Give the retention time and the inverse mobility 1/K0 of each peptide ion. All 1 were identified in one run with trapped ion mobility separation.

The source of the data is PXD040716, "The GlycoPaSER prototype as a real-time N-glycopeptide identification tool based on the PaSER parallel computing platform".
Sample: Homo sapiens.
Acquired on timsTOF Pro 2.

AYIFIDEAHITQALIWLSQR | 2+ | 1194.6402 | 15.8 min | 1.373